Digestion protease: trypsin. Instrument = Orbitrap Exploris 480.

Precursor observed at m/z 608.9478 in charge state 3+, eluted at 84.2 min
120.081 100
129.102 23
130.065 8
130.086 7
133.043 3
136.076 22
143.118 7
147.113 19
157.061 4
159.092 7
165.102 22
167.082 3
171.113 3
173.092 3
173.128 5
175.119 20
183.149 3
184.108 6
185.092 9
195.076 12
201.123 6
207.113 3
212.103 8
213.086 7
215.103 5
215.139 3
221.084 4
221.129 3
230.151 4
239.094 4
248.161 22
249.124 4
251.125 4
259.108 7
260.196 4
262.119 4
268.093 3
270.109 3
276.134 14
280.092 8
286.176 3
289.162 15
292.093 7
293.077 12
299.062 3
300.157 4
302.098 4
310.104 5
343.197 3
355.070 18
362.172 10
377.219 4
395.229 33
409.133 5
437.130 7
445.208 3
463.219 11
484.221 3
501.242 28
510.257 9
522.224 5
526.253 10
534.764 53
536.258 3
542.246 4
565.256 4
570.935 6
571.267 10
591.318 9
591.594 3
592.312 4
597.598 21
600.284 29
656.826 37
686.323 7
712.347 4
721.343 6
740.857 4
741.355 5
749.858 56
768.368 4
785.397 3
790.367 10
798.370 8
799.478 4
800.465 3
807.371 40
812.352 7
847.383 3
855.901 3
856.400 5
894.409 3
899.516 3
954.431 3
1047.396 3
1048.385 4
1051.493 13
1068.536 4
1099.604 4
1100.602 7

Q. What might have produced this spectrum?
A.
- NPDGELMPWC[Carbamidomethyl]FFRR [0.99]

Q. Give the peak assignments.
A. 175.119 y1, 534.764 y7^2, 600.284 y8^2, 656.826 y9^2, 721.343 y10^2, 749.858 y11^2, 807.371 y12^2, 855.901 y13^2, 570.935 y13^3, 212.103 b2, 768.368 y5-NH3, 1051.493 y7-NH3, 526.253 y7-NH3^2, 712.347 y10-H2O^2, 740.857 y11-H2O^2, 798.370 y12-H2O^2, 847.383 y13-NH3^2, 195.076 b2-NH3, 310.104 b3-NH3, 184.108 a2, 185.092 internal PD-CO, 213.086 internal PD, 270.109 internal PDG, 300.157 internal GEL, 302.098 internal DGE, 894.409 internal PWC[Carbamidomethyl]FFR, 120.081 imm(F), 133.043 imm(C(cam)), 159.092 imm(W), 571.267 y13^3 iso1, 741.355 y11-H2O^2 iso1, 856.400 y13^2 iso1